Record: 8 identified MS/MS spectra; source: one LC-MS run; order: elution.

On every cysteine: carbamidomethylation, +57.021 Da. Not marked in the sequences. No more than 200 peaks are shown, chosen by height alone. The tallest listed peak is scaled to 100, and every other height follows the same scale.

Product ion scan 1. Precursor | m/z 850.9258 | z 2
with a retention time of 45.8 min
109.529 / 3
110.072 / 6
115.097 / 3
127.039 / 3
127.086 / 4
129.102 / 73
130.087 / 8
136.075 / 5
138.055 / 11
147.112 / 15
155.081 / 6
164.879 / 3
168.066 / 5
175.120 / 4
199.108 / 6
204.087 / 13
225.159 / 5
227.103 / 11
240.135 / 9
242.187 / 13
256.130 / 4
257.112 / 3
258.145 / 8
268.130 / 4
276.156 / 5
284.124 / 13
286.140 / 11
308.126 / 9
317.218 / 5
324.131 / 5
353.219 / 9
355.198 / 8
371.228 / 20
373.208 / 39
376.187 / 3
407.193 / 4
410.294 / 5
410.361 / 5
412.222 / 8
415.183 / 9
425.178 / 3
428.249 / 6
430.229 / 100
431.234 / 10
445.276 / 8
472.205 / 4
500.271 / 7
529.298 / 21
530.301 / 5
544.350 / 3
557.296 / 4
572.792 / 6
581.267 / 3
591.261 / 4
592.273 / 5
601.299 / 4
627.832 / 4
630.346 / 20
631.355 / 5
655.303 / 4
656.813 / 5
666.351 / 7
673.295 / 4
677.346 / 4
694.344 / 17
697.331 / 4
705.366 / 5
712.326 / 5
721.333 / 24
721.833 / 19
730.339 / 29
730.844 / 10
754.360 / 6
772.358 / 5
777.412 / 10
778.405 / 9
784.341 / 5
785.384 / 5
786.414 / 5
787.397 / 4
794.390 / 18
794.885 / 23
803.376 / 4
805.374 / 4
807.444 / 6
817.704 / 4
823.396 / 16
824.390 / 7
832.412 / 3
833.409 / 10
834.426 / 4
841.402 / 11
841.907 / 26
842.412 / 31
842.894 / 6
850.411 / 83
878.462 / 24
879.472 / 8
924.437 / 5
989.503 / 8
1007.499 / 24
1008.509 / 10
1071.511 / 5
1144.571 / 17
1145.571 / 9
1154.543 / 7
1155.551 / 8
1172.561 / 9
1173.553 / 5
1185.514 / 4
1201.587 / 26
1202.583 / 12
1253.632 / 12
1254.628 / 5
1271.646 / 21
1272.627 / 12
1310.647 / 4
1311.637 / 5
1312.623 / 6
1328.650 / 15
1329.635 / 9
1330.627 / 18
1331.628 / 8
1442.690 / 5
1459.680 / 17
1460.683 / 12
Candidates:
* LKEEGHETFTVGPEK, 0.99
Formula: C75H117N19O26
Cleavages seen: 14 of 14
Protein match: DJ-1/PfpI domain-containing protein (DPMN_092303, A0A9D4R014)
Fragment annotation:
430.229  y4
129.102  y1-18
373.208  y3
842.412  parent-17^2
730.339  y13^2
1201.587  y11
878.462  y8
721.333  y13-18^2
1007.499  y9
529.298  y5
371.228  b3
630.346  y6
721.833  y13-18^2+i
1330.627  y12
794.390  y14^2
1144.571  y10
1459.680  y13
823.396  b7
1328.650  b12
147.112  y1
242.187  b2
284.124  internal GPE
1460.683  y13+i
1202.583  y11+i
227.103  internal PE
1008.509  y9+i
431.234  y4+i
777.412  y7
730.844  y13^2+i
1145.571  y10+i
1172.561  b10
353.219  b3-18
258.145  y2-18
1331.628  y12+i
879.472  y8+i
130.087  y1-17
989.503  y9-18
1155.551  b10-18+i
355.198  y3-18
412.222  y4-18
500.271  b4
1154.543  b10-18
572.792  y10^2
110.072  imm H
1312.623  y12-18
155.081  internal GP
199.108  internal PE-28
1071.511  b9
924.437  b8
276.156  y2
225.159  b2-17
656.813  y12-18^2
530.301  y5+i
324.131  internal EGH
785.384  y14-18^2
631.355  y6+i
1311.637  b12-17
601.299  y11^2
1310.647  b12-18
557.296  b5
127.086  internal GP-28
425.178  internal GHET

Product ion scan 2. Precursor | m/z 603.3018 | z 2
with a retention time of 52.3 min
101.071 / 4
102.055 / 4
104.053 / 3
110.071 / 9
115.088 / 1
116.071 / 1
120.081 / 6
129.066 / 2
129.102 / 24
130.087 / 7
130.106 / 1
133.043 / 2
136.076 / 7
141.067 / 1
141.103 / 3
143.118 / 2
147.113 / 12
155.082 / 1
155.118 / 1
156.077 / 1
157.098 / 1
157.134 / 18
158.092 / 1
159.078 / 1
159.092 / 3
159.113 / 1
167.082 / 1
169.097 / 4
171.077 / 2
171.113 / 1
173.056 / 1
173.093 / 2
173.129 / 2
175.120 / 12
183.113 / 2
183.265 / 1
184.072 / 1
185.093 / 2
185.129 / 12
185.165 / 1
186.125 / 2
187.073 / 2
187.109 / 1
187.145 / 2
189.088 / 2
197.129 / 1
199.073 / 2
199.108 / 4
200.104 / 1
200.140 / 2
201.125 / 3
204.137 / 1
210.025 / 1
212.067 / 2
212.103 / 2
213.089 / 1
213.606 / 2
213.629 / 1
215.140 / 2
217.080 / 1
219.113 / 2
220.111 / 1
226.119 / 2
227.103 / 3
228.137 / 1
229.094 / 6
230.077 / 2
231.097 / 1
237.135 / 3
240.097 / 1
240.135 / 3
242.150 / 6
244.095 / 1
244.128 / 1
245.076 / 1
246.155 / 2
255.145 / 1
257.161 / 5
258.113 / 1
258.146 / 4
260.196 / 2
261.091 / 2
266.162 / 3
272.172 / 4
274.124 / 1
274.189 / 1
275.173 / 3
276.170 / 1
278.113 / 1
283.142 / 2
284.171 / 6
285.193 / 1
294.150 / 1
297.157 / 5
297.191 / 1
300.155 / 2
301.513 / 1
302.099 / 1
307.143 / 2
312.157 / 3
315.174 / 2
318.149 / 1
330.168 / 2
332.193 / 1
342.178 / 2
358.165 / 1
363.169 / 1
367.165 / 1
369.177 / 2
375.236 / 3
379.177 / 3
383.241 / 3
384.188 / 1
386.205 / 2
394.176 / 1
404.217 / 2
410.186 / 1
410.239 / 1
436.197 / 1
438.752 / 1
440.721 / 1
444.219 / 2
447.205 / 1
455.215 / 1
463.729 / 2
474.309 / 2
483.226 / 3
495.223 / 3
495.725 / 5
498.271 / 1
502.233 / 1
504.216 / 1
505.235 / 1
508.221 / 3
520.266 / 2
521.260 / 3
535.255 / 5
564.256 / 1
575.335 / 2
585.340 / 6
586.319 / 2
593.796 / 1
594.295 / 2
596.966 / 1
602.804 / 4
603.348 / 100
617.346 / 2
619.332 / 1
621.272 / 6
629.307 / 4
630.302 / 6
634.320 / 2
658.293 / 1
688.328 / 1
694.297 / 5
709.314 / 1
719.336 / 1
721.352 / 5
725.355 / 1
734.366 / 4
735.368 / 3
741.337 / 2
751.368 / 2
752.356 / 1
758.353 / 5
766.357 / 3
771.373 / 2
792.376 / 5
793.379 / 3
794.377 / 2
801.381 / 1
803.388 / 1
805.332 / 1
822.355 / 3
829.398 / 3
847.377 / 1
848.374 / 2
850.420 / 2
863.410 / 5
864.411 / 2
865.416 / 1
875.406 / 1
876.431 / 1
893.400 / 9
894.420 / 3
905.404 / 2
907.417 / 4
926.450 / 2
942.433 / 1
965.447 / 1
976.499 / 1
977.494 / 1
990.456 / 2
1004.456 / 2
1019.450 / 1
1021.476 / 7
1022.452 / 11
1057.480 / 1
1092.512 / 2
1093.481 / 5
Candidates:
* LAGATYMDVHK, 0.98
Formula: C53H84N14O16S
Cleavages seen: 9 of 10
Protein match: Probable imidazolonepropionase (DPMN_004275, A0A9D4MRG9)
Fragment annotation:
129.102  y1-18
157.134  a2
185.129  b2
147.113  y1
110.071  imm H
1021.476  y9
130.087  y1-17
136.076  imm Y
284.171  y2
242.150  b3
792.376  y6
629.307  y5
104.053  imm M
266.162  y2-18
793.379  y6+i
383.241  y3
1004.456  y9-17
794.377  y6+2i
594.295  parent-18^2
1092.512  y10
875.406  y7-18
200.104  internal AGA
502.233  y9-18^2
498.271  y4
130.106  y1-18+i

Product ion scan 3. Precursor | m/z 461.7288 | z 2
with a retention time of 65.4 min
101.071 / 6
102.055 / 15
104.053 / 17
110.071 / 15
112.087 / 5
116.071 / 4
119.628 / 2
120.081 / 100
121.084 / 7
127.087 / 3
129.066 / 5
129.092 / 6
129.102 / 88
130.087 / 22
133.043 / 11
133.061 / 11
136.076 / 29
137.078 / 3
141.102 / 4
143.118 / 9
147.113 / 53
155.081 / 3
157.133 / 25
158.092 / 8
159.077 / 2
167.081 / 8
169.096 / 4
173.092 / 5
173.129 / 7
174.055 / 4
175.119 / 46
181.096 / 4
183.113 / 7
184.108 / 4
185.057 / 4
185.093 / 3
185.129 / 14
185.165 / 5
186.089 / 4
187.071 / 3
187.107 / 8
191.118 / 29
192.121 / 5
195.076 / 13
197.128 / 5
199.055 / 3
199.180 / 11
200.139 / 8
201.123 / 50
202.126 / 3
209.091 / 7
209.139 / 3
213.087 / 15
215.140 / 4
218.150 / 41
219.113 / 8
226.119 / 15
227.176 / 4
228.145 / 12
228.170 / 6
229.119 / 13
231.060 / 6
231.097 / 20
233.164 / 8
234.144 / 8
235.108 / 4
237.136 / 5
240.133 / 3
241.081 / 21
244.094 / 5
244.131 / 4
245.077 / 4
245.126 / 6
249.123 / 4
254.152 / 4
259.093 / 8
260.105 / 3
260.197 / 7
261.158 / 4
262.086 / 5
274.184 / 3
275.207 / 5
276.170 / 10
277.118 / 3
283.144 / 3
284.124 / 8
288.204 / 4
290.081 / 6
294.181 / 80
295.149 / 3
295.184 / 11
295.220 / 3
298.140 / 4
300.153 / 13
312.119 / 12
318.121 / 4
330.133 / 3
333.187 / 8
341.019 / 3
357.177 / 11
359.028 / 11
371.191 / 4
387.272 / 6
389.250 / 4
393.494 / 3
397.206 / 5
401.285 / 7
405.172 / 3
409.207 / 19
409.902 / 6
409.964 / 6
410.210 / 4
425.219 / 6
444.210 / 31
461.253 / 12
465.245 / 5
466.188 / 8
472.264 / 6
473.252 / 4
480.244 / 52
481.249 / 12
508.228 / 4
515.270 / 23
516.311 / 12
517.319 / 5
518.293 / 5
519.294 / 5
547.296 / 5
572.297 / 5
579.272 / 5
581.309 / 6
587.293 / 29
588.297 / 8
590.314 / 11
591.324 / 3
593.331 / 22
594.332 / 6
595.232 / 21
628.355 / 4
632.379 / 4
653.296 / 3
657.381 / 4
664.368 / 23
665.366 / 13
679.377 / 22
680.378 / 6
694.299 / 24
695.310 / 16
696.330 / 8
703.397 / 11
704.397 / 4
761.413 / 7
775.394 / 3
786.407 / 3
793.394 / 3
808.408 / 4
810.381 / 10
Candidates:
* EEALADFK, 0.99
Formula: C41H63N9O15
Cleavages seen: 7 of 7
Protein match: RNA helicase (DPMN_105108, A0A9D4HE82)
Fragment annotation:
120.081  imm F
129.102  y1-18
294.181  y2
147.113  y1
480.244  y4
664.368  y6
593.331  y5
130.087  y1-17
241.081  b2-18
231.097  a2
409.207  y3
102.055  a1
665.366  y6+i
300.153  internal LAD
481.249  y4+i
312.119  b3-18
295.184  y2+i
276.170  y2-18
259.093  b2
121.084  imm F+i
594.332  y5+i
397.206  y7^2
371.191  internal ALAD
410.210  y3+i
775.394  y7-18
330.133  b3

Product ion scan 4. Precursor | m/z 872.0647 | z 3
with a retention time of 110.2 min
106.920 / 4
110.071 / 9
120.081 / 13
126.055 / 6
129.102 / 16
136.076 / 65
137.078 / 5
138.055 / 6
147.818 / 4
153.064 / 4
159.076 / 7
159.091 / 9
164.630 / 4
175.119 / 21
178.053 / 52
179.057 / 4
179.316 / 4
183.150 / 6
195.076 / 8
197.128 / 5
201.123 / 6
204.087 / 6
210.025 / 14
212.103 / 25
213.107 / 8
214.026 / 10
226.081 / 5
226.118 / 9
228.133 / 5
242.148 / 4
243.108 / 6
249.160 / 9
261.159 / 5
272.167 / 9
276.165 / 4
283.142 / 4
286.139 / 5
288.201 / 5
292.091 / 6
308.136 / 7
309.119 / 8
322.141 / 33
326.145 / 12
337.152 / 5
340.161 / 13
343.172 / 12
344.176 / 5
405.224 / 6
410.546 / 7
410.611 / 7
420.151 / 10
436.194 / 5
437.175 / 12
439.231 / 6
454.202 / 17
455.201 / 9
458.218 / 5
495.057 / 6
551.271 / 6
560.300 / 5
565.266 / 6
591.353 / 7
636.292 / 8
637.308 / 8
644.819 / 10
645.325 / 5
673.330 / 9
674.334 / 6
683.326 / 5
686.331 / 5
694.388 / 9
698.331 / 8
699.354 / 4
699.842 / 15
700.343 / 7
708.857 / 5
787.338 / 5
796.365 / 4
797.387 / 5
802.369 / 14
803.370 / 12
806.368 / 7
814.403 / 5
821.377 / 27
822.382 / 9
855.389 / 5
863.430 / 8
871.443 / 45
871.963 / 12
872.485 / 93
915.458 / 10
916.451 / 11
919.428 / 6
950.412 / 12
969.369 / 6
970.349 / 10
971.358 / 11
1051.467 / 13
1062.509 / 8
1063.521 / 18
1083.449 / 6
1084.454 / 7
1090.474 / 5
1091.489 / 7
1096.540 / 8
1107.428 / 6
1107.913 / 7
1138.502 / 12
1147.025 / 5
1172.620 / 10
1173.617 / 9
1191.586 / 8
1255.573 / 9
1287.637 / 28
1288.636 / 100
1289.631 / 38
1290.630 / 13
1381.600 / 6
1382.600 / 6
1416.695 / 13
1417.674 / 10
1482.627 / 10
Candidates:
* TGYIGGLWHFTNESTEGQACVMR, 0.99
Formula: C113H168N32O36S2
Cleavages seen: 13 of 22
Protein match: Flavin-containing monooxygenase (DPMN_042544, A0A9D4HX48)
Fragment annotation:
136.076  imm Y
322.141  b3
821.377  y7
175.119  y1
1051.467  y9
120.081  imm F
950.412  y8
1138.502  y10
1482.627  y13
822.382  y7+i
159.091  imm W
110.071  imm H
636.292  y5
159.076  b2
565.266  y4
1381.600  y12
405.224  y3
1382.600  y12+i
1147.025  y20^2
137.078  imm Y+i
1090.474  y19^2
228.133  internal IGG

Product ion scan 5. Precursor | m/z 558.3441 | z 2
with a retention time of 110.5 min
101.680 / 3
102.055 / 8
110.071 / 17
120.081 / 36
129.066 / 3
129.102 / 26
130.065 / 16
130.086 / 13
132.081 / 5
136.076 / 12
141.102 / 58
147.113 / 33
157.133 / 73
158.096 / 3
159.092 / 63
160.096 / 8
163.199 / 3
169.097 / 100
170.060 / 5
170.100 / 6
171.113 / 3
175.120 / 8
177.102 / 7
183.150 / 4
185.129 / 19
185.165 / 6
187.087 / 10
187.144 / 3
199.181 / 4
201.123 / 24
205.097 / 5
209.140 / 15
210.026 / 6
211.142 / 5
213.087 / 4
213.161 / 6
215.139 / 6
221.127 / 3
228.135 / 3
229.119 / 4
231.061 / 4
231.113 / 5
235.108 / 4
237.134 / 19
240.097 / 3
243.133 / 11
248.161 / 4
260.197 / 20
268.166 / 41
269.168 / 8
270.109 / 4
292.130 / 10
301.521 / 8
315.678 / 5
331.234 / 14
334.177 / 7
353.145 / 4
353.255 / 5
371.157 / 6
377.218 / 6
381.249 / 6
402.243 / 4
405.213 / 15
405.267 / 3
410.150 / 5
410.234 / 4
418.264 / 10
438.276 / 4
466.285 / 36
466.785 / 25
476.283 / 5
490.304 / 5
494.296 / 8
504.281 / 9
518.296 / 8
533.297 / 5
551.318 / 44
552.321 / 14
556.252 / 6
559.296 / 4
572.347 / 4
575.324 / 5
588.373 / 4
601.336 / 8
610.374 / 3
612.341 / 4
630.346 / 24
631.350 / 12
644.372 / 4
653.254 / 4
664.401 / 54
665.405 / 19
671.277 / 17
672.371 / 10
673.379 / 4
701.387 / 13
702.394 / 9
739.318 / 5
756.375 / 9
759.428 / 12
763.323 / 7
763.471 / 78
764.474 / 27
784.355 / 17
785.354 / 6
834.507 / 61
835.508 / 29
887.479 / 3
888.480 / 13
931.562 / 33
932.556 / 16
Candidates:
* AIPAVLGYALK, 0.99
Formula: C54H90N12O13
Cleavages seen: 9 of 10
Protein match: C-type lectin domain-containing protein (DPMN_194835, A0A9D4B7R8)
Fragment annotation:
763.471  y7
157.133  a2
834.507  y8
664.401  y6
551.318  y5
268.166  internal PAV
466.285  y9^2
147.113  y1
931.562  y9
835.508  y8+i
764.474  y7+i
129.102  y1-18
466.785  y9^2+i
260.197  y2
665.405  y6+i
185.129  b2
405.213  internal LGYA
331.234  y3
552.321  y5+i
130.086  y1-17
136.076  imm Y
292.130  internal GYA
601.336  internal PAVLGY
494.296  y4
269.168  internal PAV+i
334.177  internal LGY
381.249  internal IPAV

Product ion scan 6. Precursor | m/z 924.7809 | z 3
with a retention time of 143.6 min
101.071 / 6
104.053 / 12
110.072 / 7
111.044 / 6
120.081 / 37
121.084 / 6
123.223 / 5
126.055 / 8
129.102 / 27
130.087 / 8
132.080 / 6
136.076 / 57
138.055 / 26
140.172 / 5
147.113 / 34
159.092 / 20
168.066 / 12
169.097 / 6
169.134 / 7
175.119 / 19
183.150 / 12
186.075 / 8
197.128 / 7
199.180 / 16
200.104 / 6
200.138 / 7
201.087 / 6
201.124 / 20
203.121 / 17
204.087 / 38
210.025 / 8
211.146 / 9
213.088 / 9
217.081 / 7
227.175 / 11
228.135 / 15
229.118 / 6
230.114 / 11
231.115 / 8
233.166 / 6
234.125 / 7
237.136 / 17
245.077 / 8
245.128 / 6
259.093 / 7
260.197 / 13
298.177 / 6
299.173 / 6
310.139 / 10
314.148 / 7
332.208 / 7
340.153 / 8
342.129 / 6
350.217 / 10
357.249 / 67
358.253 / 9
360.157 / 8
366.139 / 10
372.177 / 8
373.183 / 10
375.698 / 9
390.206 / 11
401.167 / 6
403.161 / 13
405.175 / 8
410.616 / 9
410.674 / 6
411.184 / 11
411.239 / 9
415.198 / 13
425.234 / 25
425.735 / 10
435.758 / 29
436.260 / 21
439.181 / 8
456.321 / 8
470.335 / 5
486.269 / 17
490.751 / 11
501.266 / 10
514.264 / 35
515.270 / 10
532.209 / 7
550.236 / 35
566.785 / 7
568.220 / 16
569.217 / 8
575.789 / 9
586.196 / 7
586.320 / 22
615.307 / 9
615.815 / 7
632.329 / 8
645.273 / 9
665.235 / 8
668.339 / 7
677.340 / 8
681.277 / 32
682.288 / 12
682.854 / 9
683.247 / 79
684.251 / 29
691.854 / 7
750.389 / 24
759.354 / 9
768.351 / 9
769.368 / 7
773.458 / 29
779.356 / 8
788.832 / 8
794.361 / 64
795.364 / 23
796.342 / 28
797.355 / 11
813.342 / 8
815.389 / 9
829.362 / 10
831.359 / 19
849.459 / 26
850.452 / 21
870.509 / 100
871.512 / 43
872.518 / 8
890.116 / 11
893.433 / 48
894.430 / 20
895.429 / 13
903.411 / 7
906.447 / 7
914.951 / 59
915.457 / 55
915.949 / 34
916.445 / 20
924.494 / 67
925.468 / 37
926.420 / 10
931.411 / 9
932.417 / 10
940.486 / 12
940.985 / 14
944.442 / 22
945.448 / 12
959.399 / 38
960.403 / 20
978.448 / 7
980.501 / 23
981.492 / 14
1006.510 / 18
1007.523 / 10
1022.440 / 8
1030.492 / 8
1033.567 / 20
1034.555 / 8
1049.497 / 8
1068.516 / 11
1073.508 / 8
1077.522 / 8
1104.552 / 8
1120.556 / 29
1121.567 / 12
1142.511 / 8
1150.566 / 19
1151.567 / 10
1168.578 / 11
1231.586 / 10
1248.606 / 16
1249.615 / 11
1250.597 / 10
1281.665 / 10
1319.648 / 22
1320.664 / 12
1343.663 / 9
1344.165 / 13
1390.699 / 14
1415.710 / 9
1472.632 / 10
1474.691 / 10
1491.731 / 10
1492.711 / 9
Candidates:
* WTDEELGIPPDEEDIYPPGYVPLK, 0.90
Formula: C129H186N26O42
Cleavages seen: 11 of 23
Protein match: Uncharacterized protein (DPMN_051985, A0A9D4HNW0)
Fragment annotation:
870.509  y8
357.249  y3
914.951  y16^2
136.076  imm Y
915.457  y16^2+i
871.512  y8+i
514.264  internal PPGYV
147.113  y1
773.458  y7
435.758  y8^2
129.102  y1-18
944.442  b8
436.260  y8^2+i
916.445  a8
159.092  imm W
1033.567  y9
831.359  b7
403.161  b3
260.197  y2
415.198  internal YPPG
945.448  b8+i
310.139  internal PPD
515.270  internal PPGYV+i
926.420  b8-18
358.253  y3+i
872.518  y8+2i
813.342  b7-18
130.087  y1-17
456.321  y4
439.181  internal PPDE
372.177  internal EEL
586.196  internal PDEED
532.209  b4
906.447  y16-17^2
342.129  internal PDE
Apparently also in the isolation window: HVITGQNVMSTITAAQNLVLMCSQR (3+, m/z 924.80): y1 175.119, b2 237.136, b3 350.217, y5 681.277, b7 750.389, y6 794.361, b8 849.459, y7 893.433, b9 980.501, y9 1120.556, b11 1168.578, b12 1281.665, y11 1319.648, y12 1390.699

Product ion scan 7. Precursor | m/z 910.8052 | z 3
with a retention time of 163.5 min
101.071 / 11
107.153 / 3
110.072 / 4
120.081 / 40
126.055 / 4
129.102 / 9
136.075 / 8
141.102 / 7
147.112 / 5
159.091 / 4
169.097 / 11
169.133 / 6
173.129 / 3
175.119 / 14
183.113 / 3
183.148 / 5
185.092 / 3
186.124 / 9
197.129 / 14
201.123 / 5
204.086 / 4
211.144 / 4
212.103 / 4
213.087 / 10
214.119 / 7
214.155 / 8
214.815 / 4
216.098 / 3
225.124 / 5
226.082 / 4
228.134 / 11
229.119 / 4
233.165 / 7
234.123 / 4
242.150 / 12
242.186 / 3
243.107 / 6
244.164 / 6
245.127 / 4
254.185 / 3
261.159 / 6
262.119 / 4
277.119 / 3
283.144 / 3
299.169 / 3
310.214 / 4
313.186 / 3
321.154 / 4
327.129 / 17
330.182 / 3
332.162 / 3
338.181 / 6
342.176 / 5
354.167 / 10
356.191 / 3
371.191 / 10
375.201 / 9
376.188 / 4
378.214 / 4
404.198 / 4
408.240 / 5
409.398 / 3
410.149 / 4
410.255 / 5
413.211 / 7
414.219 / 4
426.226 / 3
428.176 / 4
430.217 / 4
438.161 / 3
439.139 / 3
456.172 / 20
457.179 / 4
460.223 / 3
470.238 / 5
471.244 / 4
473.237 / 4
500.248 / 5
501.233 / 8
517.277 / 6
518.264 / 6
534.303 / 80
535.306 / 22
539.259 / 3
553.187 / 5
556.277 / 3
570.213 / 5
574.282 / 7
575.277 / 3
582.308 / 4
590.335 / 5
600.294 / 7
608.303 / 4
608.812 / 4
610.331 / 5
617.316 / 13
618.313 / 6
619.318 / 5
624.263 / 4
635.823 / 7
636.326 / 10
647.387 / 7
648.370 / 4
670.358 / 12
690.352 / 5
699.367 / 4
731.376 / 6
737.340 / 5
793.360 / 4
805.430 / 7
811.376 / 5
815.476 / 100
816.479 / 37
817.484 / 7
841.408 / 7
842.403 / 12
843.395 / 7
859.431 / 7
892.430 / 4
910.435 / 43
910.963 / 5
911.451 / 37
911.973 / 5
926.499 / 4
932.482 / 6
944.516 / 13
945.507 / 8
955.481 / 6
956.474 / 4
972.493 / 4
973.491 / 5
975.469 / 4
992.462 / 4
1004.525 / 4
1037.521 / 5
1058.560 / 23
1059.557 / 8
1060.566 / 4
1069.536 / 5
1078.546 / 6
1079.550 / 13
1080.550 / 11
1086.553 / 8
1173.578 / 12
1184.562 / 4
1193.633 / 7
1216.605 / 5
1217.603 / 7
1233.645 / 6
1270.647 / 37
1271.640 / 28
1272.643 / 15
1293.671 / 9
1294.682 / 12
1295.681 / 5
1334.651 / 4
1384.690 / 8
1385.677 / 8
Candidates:
* QLEFVNQLNFLNPDNEPAIPVYR, 0.99
Formula: C125H188N32O37
Cleavages seen: 17 of 22
Protein match: 2-oxoisovalerate dehydrogenase subunit alpha (DPMN_093686, A0A9D4R254)
Fragment annotation:
815.476  y7
534.303  y4
120.081  imm F
816.479  y7+i
1270.647  y11
1271.640  y11+i
1058.560  y9
535.306  y4+i
456.172  internal PDNE
327.129  internal NPD
1272.643  y11+2i
197.129  internal PV
175.119  y1
944.516  y8
1173.578  y10
242.150  b2
842.403  b7-17
169.097  internal PA
228.134  internal LN
101.071  a1
636.326  y11^2+i
354.167  b3-17
213.087  internal PD
371.191  b3
375.201  internal LNF
186.124  internal VN-28
1059.557  y9+i
136.075  imm Y
214.155  a2
1384.690  y12
501.233  b4-17
1086.553  b9
859.431  b7
600.294  b5-17
635.823  y11^2
817.484  y7+2i
141.102  internal PA-28
214.119  internal VN
1217.603  b10-17+i
841.408  b7-18
647.387  y5
233.165  internal FL-28
731.376  b6
261.159  internal FL
243.107  internal NQ
169.133  internal PV-28
518.264  b4
338.181  y2
955.481  b8-17
517.277  y4-17
1233.645  b10
500.248  b4-18
408.240  y7^2
225.124  b2-17
342.176  internal VNQ
1069.536  b9-17
1216.605  b10-17
470.238  internal NQLN
183.148  internal IP-28
1060.566  y9+2i
262.119  internal NF
211.144  internal IP
624.263  internal PDNEPA
310.214  internal IPV
376.188  internal EFV
457.179  internal PDNE+i
212.103  internal NP
321.154  y2-17
234.123  internal NF-28
926.499  y8-18
356.191  internal NQL
277.119  internal EF
185.092  internal PD-28

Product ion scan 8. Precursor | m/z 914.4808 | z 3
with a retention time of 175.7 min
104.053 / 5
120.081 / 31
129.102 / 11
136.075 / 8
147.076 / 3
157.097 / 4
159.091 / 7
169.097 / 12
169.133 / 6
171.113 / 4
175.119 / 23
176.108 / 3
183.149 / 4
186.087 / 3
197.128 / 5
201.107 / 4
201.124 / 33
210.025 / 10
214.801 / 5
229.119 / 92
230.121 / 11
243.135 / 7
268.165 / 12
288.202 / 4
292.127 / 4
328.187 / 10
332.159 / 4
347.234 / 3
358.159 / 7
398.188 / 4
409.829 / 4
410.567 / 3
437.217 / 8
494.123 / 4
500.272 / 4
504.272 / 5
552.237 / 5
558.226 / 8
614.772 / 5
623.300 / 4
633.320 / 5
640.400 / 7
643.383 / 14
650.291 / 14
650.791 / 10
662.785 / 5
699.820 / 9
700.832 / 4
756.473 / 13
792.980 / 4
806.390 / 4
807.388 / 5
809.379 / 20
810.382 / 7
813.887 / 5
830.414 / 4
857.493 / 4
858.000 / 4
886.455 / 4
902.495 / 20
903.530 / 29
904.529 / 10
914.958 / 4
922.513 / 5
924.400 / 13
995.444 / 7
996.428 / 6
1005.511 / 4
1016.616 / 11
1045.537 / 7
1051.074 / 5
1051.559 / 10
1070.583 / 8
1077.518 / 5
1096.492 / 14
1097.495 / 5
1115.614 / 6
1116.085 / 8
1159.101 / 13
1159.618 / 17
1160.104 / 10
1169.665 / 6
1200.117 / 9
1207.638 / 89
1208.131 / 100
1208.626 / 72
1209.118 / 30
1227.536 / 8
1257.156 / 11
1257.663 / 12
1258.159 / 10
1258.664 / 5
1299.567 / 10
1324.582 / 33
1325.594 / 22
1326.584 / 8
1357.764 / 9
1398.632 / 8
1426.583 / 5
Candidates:
* VEVPSEEEEERELAVIFLQQVIR, 0.99
Formula: C121H197N31O41
Cleavages seen: 13 of 22
Protein match: Cilia- and flagella-associated protein 91 (DPMN_076277, A0A9D3YIG9)
Fragment annotation:
1208.131  y20^2+i
229.119  b2
1207.638  y20^2
1208.626  y20^2+2i
201.124  a2
120.081  imm F
1209.118  y20^2+3i
903.530  y7
175.119  y1
643.383  y5
1159.101  y19^2
756.473  y6
1257.663  y21^2+i
1016.616  y8
230.121  b2+i
1257.156  y21^2
904.529  y7+i
328.187  b3
1258.159  y21^2+2i
243.135  internal EL
169.133  internal VP-28
197.128  internal VP
1051.074  y17^2
813.887  b14^2
1258.664  y21^2+3i
857.493  y14^2
792.980  y13^2
858.000  y14^2+i
288.202  y2
171.113  internal AV
623.300  b6-18

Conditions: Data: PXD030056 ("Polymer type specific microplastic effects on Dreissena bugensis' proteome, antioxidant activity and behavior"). Source organism: Dreissena rostriformis bugensis. The digesting enzyme was trypsin. The data come from Q Exactive HF-X.